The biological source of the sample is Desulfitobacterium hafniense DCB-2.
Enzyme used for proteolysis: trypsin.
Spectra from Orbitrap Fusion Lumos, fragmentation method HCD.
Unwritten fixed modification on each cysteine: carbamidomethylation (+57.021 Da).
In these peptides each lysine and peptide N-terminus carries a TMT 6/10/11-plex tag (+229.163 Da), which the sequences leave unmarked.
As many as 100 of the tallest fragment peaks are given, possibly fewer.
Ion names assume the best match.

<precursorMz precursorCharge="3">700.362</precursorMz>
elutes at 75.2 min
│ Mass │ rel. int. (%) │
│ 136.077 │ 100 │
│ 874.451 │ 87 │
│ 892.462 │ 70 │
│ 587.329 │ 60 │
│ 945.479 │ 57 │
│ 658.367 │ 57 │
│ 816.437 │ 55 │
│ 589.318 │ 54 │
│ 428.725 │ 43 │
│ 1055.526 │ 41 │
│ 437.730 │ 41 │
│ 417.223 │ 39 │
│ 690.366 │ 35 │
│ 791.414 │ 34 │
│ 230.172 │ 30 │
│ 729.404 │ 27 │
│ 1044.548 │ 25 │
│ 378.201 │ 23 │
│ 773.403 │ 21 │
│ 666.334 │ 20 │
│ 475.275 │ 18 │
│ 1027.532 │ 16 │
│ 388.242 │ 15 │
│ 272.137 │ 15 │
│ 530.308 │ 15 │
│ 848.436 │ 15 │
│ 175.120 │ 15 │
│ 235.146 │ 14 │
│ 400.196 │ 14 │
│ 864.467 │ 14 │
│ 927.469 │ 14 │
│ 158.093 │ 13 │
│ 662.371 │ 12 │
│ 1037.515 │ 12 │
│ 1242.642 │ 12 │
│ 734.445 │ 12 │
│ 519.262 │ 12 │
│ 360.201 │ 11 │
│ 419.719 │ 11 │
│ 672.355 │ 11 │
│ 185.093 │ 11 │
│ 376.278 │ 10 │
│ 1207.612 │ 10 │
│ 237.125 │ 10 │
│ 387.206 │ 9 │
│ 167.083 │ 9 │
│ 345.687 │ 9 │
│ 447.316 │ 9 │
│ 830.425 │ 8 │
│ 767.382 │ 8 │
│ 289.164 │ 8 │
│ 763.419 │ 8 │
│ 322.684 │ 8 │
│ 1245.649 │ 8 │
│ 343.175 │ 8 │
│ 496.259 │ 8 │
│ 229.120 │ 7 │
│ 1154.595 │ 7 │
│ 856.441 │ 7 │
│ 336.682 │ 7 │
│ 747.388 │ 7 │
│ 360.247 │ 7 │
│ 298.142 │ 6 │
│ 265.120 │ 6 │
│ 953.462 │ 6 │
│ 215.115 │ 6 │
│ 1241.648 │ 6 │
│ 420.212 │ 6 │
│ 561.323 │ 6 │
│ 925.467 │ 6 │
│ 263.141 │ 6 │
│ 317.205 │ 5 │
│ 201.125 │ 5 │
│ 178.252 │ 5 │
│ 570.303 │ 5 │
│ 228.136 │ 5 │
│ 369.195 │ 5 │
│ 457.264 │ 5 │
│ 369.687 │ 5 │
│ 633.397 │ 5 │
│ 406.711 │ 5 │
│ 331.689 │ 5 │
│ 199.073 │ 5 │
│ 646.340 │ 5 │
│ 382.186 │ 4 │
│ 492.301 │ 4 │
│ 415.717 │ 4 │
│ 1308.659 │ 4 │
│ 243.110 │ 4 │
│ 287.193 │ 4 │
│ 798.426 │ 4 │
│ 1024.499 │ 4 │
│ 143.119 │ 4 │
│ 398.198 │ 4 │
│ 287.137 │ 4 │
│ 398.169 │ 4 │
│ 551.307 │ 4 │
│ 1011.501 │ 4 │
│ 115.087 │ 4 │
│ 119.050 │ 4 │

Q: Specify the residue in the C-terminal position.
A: R, that is, arginine.

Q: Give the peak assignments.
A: y1 +R = 175.120, y3 +GG = 289.164, y4 +A = 360.201, y5 +G = 417.223, y6 +I = 530.308, y7 +G = 587.329, y8 +A = 658.367, y9 +A = 729.404, y10 +S = 816.437, y11 +E = 945.479, y12 +V = 1044.548, y13 +Y = 1207.612, y14 +T = 1308.659, b1 +G = 287.193, b2 +T = 388.242, b3 +S = 475.275, b4 +N = 589.318, b5 +T = 690.366, b6 +T = 791.414, b7 +T = 892.462, b8 +Y = 1055.526, b9 +V = 1154.595, y1-NH3 = 158.093, y2-NH3 = 215.115, y3-NH3 = 272.137, y4-NH3 = 343.175, y5-NH3 = 400.196, y7-NH3 = 570.303, y10-H2O = 798.426, y11-H2O = 927.469, y12-NH3 = 1027.532, b3-H2O = 457.264, b5-H2O = 672.355, b6-H2O = 773.403, b7-H2O = 874.451, b8-H2O = 1037.515, a2 = 360.247, a4 = 561.323, a5 = 662.371, a6 = 763.419, a7 = 864.467, int. VE-CO = 201.125, int. GIG = 228.136, int. VE = 229.120, int. YV-CO = 235.146, int. TY-CO = 237.125, int. GAGG = 243.110, int. YV = 263.141, int. TY = 265.120, int. SAAG = 287.137, immonium Y = 136.077, cleaved tag = 230.172

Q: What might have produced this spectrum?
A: GTSNTTTYVESAAGIGAGGR
Probability: 0.99